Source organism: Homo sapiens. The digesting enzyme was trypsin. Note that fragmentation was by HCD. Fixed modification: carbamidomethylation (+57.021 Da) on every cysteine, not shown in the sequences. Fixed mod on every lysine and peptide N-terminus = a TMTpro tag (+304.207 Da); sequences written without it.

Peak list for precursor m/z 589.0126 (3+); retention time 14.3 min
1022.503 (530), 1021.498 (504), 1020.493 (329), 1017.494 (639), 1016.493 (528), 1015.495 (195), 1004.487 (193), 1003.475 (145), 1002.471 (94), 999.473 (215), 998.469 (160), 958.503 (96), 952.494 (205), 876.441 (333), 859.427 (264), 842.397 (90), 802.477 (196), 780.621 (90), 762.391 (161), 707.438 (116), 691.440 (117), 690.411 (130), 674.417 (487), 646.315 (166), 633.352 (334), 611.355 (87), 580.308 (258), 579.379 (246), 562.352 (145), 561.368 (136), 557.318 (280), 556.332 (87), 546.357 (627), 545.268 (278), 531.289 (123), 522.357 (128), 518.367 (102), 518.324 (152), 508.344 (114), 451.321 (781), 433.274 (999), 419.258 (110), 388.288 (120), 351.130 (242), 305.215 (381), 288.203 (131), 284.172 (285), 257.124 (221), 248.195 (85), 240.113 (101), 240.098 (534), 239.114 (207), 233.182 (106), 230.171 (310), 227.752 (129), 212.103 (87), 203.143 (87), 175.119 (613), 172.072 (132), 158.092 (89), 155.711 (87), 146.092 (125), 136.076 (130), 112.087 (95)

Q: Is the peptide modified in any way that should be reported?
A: No modification to report.

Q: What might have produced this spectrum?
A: QLQQQQQQK
Probability: 99%

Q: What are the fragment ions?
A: 451.32 -> y1; 579.38 -> y2; 707.44 -> y3; 433.27 -> b1; 546.36 -> b2; 674.42 -> b3; 802.48 -> b4; 561.37 -> y2-H2O; 562.35 -> y2-NH3; 690.41 -> y3-NH3; 518.37 -> a2; 305.22 -> tag ion

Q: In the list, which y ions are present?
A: y1, y2 and y3.

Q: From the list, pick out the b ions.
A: b1, b2, b3 and b4.